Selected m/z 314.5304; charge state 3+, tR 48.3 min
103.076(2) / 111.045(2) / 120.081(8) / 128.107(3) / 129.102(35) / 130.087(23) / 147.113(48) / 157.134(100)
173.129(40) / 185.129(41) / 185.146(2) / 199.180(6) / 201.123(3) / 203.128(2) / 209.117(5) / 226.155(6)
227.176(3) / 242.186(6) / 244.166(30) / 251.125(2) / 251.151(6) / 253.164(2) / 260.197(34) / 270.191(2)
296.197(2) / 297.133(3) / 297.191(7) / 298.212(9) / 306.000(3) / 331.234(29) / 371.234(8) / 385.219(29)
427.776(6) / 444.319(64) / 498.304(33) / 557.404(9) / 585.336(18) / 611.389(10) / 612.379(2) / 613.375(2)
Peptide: SIRLDLPK - 99%
Intensity explained: 43%
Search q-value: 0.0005
Organism: Clostridioides difficile
Neutral mass: 940.569 Da
Order not shown by the fragments: R3-D5
Fragment matches:
129.102 → y(1)-H2O
130.087 → y(1)-NH3
147.113 → y(1)
173.129 → a(2)
201.123 → b(2)
226.155 → y(2)-H2O
244.166 → y(2)
371.234 → y(6) 2+
385.219 → internal RLD
427.776 → y(7) 2+
498.304 → internal IRLD
585.336 → b(5)

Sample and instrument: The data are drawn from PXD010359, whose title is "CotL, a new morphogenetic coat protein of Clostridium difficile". Species of origin: Clostridioides difficile 630. Recorded for this sample: strain: 630; material: spores; extract: total spore proteins, urea 8 M. The digesting enzyme was trypsin. Spectra were acquired by HCD fragmentation; the instrument was Q Exactive HF.